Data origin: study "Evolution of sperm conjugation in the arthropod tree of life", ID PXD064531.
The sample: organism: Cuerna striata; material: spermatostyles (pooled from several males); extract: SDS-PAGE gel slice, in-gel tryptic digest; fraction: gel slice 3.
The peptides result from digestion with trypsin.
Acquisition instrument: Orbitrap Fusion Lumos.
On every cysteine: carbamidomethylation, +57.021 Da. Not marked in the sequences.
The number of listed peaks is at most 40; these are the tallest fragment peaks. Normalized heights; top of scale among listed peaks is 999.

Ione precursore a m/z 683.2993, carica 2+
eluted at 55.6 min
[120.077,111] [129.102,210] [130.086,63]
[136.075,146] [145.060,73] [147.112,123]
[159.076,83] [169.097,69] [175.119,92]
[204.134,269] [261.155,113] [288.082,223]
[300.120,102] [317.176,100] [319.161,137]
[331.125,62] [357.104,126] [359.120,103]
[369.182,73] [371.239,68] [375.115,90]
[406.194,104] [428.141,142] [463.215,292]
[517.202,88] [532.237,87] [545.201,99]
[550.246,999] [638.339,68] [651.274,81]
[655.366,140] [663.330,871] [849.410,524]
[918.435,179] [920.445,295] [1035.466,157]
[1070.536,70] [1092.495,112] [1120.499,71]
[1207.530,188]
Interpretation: ASN[+0.9840]GDAWISGSDGK
How sure: very strong
Theoretical neutral mass: 1364.5844 Da | Intensity explained: 74% | Cleavages seen: 12 of 13 | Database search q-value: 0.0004 | Measured neutral mass: 1364.584 Da
Ions assigned: y1-H2O = 129.102; y1-NH3 = 130.086; internal SG = 145.060; y1 = 147.112; b2 = 159.076; y2 = 204.134; internal N[+0.9840]GD = 288.082; y3 = 319.161; b4 = 331.125; internal N[+0.9840]GDA = 359.120; internal SN[+0.9840]GD = 375.115; y4 = 406.194; b5-H2O = 428.141; y5 = 463.215; y6-H2O = 532.237; y6 = 550.246; y7 = 663.330; y8 = 849.410; y9 = 920.445; y10 = 1035.466; y11 = 1092.495; y12 = 1207.530